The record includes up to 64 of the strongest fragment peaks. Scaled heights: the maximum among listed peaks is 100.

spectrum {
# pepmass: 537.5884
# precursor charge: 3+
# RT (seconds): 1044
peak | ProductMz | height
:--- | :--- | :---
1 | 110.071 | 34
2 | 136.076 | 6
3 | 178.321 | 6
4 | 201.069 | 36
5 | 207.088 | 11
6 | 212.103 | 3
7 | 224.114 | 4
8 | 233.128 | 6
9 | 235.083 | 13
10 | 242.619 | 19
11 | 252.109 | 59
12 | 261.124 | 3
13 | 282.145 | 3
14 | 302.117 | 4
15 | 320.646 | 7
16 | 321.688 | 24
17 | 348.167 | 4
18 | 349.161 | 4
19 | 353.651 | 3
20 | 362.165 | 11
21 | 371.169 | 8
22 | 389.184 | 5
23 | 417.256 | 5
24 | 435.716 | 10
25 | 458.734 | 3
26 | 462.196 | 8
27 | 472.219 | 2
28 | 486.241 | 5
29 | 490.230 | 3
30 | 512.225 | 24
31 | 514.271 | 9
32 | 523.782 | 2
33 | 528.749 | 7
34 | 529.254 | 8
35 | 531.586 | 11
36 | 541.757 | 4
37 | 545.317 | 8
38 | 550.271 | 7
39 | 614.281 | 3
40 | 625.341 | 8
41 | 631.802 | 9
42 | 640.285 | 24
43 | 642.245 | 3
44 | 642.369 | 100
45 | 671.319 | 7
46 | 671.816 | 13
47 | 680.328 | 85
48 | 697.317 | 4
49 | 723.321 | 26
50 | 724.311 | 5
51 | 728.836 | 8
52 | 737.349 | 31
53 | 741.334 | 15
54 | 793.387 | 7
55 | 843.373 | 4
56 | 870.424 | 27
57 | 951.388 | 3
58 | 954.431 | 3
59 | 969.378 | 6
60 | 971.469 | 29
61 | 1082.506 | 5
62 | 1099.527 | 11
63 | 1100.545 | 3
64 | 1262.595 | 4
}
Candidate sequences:
#1 HNPYQTC(+125.05)PQNRK | 99%
Calculated monoisotopic mass: 1609.7420 Da | Precursor mass error: +0.9 ppm | Cleavages seen: 9 of 11 | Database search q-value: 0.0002 | Neutral mass: 1609.743 Da | Order taken from the database: N10-K12
Assigned peaks:
| m/z | ion |
|---|---|
| 110.07 | imm. H |
| 136.08 | imm. Y |
| 212.10 | int(NP) |
| 224.11 | a2 |
| 233.13 | int(PY-CO) |
| 235.08 | b2-NH3 |
| 252.11 | b2 |
| 261.12 | int(PY) |
| 320.65 | b5²⁺ |
| 321.69 | y5²⁺ |
| 349.16 | b3 |
| 362.17 | b6-H2O²⁺ |
| 371.17 | b6²⁺ |
| 389.18 | int(PYQ) |
| 417.26 | y3 |
| 435.72 | y6²⁺ |
| 486.24 | y7²⁺ |
| 490.23 | int(PYQT) |
| 512.23 | b4 |
| 531.59 | p-H2O³⁺ |
| 541.76 | y8-NH3²⁺ |
| 545.32 | y4 |
| 550.27 | y8²⁺ |
| 625.34 | y5-NH3 |
| 631.80 | y9²⁺ |
| 640.29 | b5 |
| 642.37 | y5 |
| 671.32 | y10-H2O²⁺ |
| 671.82 | y10-NH3²⁺ |
| 680.33 | y10²⁺ |
| 723.32 | b6-H2O |
| 724.31 | b6-NH3 |
| 728.84 | y11-NH3²⁺ |
| 737.35 | y11²⁺ |
| 741.33 | b6 |
| 870.42 | y6 |
| 951.39 | b7-H2O |
| 969.38 | b7 |
| 971.47 | y7 |
| 1082.51 | y8-NH3 |
| 1099.53 | y8 |
| 1262.60 | y9 |

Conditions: Species in the dataset: Yarrowia lipolytica and Rhodotorula toruloides. The proteins were cleaved with trypsin. The experiment used HCD for fragmentation.